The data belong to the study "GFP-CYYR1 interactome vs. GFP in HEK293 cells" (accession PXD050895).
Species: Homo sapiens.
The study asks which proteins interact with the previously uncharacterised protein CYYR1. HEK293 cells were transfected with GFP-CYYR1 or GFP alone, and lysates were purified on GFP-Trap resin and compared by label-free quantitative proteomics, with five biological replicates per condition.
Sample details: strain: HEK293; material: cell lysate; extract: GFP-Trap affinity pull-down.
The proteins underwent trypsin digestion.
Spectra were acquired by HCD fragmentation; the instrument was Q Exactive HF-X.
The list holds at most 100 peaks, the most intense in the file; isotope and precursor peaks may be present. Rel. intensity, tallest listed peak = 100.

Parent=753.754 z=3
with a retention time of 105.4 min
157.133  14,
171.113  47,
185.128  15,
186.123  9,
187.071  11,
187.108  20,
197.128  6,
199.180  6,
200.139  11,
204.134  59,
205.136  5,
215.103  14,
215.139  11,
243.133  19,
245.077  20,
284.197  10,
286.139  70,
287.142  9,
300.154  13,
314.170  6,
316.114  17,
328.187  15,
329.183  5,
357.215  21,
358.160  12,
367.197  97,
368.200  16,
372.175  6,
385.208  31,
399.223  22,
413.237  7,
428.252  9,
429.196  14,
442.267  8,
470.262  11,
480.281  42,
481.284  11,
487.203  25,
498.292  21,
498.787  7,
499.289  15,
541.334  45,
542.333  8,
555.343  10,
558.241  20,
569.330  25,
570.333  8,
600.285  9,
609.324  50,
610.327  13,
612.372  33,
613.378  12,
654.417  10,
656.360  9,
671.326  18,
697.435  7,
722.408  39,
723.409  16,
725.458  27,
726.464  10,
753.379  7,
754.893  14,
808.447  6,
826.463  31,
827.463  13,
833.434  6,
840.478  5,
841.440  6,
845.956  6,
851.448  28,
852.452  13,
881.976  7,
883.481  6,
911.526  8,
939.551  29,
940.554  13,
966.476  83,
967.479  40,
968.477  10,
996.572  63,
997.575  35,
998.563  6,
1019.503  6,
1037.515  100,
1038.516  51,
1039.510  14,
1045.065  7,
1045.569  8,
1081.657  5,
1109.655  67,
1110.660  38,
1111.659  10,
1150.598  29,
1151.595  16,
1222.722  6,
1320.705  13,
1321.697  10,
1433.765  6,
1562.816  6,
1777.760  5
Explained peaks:
ion	m/z
y2 +GK	204.134
y3 +Y	367.197
y4 +I	480.281
y5 +E	609.324
y6 +I	722.408
y7 +E	851.448
y8 +D	966.476
y9 +A	1037.515
y10 +L	1150.598
y12 +GL	1320.705
y14 +EI	1562.816
y19²⁺	1045.065
b2 +AV	171.113
b3 +D	286.139
b4 +V	385.208
b5 +L	498.292
b6 +A	569.330
b8 +KE	826.463
b9 +I	939.551
b10 +G	996.572
b10²⁺	498.787
b11 +L	1109.655
y2-H2O	186.123
y2-NH3	187.108
y7-H2O	833.434
y9-H2O	1019.503
b8-H2O	808.447
b17-NH3²⁺	881.976
a4	357.215
a6	541.334
a11	1081.657
int(LA-CO)	157.133
int(LA)	185.128
int(AD)	187.071
int(AK)	200.139
int(VD)	215.103
int(EI-CO)	215.139
int(EI)	243.133
int(DE)	245.077
int(VLA)	284.197
int(EIG)	300.154
int(VDV)	314.170
int(ADE)	316.114
int(DVL)	328.187
int(AKE)	329.183
int(DEI)	358.160
int(EIE)	372.175
int(DVLA)	399.223
int(EIGL)	413.237
int(KEIG)	428.252
int(LADE)	429.196
int(LAKE)	442.267
int(DEIE)	487.203
y2 M+1	205.136
b3 M+1	287.142
y3 M+1	368.200
y4 M+1	481.284
a6 M+1	542.333
b6 M+1	570.333
y5 M+1	610.327
y6 M+1	723.409
b8 M+1	827.463
y7 M+1	852.452
b9 M+1	940.554
y8 M+1	967.479
y8 M+2	968.477
b10 M+1	997.575
y9 M+1	1038.516
y9 M+2	1039.510
y19²⁺ M+1	1045.569
b11 M+1	1110.660
b11 M+2	1111.659
y10 M+1	1151.595
y12 M+1	1321.697
Assignment: AVDVLAKEIGLLADEIEIYGK
Conf.: 99%
Modifications: none
Formula: C103H171N23O33
Monoisotopic mass: 2258.2410 Da
Intensity explained: 86%
Cleavages seen: 18 of 20
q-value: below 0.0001
Protein: Monofunctional C1-tetrahydrofolate synthase, mitochondrial (MTHFD1L, Q6UB35)
Protein's organism: Homo sapiens
Measured neutral mass: 2258.240 Da
Order taken from the database: A1-V2, G20-K21